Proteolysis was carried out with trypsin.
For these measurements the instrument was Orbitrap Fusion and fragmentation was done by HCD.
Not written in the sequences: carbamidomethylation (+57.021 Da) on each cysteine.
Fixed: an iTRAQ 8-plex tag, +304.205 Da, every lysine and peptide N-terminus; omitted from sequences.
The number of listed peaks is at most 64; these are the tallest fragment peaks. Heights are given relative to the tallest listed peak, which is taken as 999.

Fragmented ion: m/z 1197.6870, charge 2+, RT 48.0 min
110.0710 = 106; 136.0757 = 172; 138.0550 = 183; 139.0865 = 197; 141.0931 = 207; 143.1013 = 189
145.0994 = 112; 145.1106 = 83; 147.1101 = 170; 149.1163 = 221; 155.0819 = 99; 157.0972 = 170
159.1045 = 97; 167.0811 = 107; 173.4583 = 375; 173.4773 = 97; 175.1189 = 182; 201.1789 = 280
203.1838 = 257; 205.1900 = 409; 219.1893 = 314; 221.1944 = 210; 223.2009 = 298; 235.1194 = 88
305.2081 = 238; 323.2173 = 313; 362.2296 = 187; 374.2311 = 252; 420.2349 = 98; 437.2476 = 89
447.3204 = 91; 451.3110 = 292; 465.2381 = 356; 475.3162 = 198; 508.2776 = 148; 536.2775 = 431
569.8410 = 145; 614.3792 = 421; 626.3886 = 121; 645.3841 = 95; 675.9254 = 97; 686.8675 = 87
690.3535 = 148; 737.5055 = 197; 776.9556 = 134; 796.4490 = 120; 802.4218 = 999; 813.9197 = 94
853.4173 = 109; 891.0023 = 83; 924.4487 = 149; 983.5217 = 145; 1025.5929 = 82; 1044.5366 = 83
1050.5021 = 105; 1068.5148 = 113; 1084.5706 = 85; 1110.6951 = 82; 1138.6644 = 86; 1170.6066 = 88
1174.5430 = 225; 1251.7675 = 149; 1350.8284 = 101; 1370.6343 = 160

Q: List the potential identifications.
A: KCQILVSDIDYK (0.99)

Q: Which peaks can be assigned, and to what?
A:
- imm(Y), 136.0757
- whole tag, 305.2081
- y1, 451.3110
- y2, 614.3792
- b6^2, 675.9254
- b1, 737.5055
- b8^2, 776.9556
- b10^2, 891.0023
- b3, 1025.5929
- y6, 1044.5366
- b4, 1138.6644
- b5, 1251.7675
- b6, 1350.8284

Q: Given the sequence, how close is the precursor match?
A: From the calculated m/z, 1197.6951, an error of -6.8 ppm follows.

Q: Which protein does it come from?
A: Nebulin isoform 3 (A0A481BBQ7), residues 3071 to 3082 (shared; other genes: 24).

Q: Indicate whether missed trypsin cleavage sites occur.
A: 1 altogether: after K1.

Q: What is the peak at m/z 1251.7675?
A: Peak m/z 1251.7675 -> b5: the first 5 residues (KCQIL), charge 1+.